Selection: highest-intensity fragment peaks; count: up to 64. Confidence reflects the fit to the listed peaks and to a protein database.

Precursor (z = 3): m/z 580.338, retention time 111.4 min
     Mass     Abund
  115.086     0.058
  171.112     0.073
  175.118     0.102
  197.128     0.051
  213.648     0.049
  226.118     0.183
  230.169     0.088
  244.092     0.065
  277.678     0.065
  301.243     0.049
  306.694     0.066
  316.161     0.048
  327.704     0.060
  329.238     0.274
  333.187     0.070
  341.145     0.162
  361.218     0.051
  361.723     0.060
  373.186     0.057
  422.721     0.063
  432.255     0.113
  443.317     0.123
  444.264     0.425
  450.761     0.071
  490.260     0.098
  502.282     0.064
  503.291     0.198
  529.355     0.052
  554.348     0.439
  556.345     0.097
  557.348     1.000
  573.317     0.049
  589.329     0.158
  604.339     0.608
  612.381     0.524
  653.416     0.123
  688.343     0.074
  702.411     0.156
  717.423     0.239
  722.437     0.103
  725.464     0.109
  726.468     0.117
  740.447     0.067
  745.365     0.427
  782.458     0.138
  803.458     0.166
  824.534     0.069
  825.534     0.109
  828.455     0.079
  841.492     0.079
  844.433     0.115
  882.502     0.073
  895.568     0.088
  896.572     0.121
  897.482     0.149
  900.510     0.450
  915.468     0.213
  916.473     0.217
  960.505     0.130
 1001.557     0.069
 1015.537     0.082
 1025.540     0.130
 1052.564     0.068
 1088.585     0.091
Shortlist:
- [+229.1629]-GQSADGVAVIPVLQR: 0.99
Modified residues: a TMT 6/10/11-plex tag on the N-terminus
Elemental formula: C73[13C]4H132N21[15N]O23
Explained intensity: 23%
Bond coverage: 9 of 14
Protein: Nudix hydrolase domain-containing protein (NUDT5, A0ABI7Z1V7)
Residues: 56-70
Species: Felis catus
Precursor neutral mass: 1737.992 Da
Order taken from the database: G1-S3, P11-Q14
Ion assignments: 175.118: y1, 230.169: tag ion, 306.694: y5 2+, 502.282: b3, 573.317: b4, 612.381: y5, 688.343: b5, 725.464: y6, 745.365: b6, 824.534: y7, 844.433: b7, 895.568: y8, 915.468: b8, 916.473: b8 M+1
Looks chimeric with: [+229.1629]-VDLPQDQLTAVTGR, 3+, precursor 581.33. Ions: 333.187: y3, 432.255: y4, 444.264: b2, 503.291: y5, 557.348: b3, 604.339: y6, 717.423: y7, 782.458: b5, 897.482: b6, 960.505: y9, 1025.540: b7

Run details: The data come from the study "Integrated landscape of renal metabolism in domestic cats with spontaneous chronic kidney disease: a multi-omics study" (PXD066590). Biological source: Felis catus. The protease here was trypsin. These spectra were measured on Orbitrap Fusion Lumos.